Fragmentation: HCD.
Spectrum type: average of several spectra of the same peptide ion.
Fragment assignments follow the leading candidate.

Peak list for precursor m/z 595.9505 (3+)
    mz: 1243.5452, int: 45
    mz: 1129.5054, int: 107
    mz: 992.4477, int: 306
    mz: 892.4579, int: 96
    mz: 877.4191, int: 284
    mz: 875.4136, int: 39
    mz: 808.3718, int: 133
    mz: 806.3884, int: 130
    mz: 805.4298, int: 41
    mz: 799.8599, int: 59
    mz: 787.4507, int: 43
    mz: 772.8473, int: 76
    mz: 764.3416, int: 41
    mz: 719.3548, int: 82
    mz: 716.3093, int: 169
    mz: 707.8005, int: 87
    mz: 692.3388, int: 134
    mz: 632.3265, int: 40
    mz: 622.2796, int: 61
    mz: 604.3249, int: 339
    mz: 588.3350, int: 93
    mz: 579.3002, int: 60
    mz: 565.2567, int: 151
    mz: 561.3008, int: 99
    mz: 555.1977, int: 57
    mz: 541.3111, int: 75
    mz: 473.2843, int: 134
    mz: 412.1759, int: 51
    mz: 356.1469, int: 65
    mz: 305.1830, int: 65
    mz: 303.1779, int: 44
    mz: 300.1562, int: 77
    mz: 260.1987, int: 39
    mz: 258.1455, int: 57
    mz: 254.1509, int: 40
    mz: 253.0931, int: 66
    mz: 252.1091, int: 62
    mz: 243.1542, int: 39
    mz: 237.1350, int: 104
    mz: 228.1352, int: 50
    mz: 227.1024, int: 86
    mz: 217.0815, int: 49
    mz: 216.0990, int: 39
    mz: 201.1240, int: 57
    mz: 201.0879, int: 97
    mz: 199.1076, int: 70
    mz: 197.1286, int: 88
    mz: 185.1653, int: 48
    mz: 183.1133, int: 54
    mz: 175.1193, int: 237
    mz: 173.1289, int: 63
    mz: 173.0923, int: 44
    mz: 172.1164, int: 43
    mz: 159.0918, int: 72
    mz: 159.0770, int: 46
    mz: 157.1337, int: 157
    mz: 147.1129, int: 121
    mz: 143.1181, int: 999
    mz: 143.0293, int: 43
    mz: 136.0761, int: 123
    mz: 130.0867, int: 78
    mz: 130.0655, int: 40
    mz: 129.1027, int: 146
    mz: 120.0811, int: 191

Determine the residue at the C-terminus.
R = arginine.

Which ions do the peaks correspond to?
- y1, 175.12
- y2, 303.18
- y4, 473.28
- y5, 604.32
- y6, 719.35
- y7, 806.39
- y8, 877.42
- y9, 992.45
- y10, 1129.51
- y10^2, 565.26
- y11, 1243.55
- y11^2, 622.28
- y13^2, 716.31
- y14^2, 772.85
- y15^2, 808.37
- y13-17^2, 707.80
- y14-17^2, 764.34
- y15-17^2, 799.86
- a2, 143.12
- int(AS), 159.08
- int(NH), 252.11
- int(HD), 253.09

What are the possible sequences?
GIALGMNHDASDMGLQR (prob. 0.99)

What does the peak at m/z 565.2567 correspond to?
Peak m/z 565.2567 -> y10^2: the last 10 residues (HDASDMGLQR), charge 2+.